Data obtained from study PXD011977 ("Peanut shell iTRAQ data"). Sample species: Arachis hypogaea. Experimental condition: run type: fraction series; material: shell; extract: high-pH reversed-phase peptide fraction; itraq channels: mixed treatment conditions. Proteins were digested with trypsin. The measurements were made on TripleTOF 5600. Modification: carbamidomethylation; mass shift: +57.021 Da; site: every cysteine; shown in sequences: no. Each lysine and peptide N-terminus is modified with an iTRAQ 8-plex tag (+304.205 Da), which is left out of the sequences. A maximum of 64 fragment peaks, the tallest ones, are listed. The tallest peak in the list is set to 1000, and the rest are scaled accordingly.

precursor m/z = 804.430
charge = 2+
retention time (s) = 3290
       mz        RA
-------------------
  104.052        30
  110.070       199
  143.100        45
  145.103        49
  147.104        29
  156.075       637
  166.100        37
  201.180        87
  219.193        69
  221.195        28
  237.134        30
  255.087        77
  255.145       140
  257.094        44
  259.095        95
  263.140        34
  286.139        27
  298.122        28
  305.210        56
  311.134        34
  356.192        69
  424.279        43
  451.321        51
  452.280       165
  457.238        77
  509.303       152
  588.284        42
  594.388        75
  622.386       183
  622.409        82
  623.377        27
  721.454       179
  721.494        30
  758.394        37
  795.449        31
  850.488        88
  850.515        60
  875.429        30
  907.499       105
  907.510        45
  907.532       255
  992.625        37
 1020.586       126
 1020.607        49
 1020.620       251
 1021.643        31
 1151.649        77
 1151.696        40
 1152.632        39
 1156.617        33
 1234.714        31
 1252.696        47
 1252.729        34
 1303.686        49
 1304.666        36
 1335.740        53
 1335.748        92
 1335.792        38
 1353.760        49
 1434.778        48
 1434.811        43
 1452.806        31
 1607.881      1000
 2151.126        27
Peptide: FGIVEGLMTTVH
Confidence in the match: very strong
PTMs: only the fixed ones | Formula: C66[13C]7H118N17[15N]O20S | Monoisotopic mass: 1606.8696 Da | Matched intensity: 63% | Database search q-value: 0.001 | Measured neutral mass: 1606.845 Da | Residues the ladder does not order: none
Peaks accounted for:
104.052	immonium M
110.070	immonium H
156.075	y1
237.134	y2-18
255.145	y2
286.139	internal-VEG
305.210	tag ion
356.192	y3
424.279	a1
452.280	b1
457.238	y4
509.303	b2
588.284	y5
594.388	a3
622.386	b3
721.454	b4
758.394	y7
795.449	p-18^2+
850.488	b5
907.510	b6
1020.607	b7
1151.649	b8
1156.617	y11
1252.696	b9
1335.740	b10-18
1353.760	b10
1434.811	b11-18
1452.806	b11
1607.881	p